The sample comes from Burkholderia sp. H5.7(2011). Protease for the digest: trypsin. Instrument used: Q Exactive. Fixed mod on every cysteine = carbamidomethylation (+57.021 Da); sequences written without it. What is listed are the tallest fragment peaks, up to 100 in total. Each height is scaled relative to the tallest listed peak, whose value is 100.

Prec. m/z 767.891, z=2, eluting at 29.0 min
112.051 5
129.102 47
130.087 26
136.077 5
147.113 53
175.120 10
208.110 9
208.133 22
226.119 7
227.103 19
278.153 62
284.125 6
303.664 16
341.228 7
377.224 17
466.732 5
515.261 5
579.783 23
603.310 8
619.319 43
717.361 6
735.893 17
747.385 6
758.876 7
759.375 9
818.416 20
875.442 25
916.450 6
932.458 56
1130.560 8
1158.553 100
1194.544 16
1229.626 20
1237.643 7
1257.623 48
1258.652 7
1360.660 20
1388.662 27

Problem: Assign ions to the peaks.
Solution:
y1 +K 147.113
y2 +M 278.153
y3 +V 377.224
y5 +PE 603.310
y7 +GG 717.361
y9 +QA 916.450
y11 +YD 1194.544
b3 +AIR 341.228
b5 +YD 619.319
b6 +Q 747.385
b7 +A 818.416
b8 +G 875.442
b9 +G 932.458
b9^2 466.732
b10^2 +P 515.261
b11 +E 1158.553
b11^2 579.783
b12 +V 1257.623
b13 +M 1388.662
y1-18 129.102
y1-17 130.087
a11 1130.560
a12 1229.626
a13 1360.660
precursor-18^2 758.876
precursor-17^2 759.375
int(PE) 227.103
int(GPE) 284.125
Y immonium 136.077

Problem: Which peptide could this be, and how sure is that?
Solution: AIRYDQAGGPEVMK (confidence 0.99)

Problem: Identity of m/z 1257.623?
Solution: m/z 1257.623: b12, the first 12 residues (AIRYDQAGGPEV), charge 1+.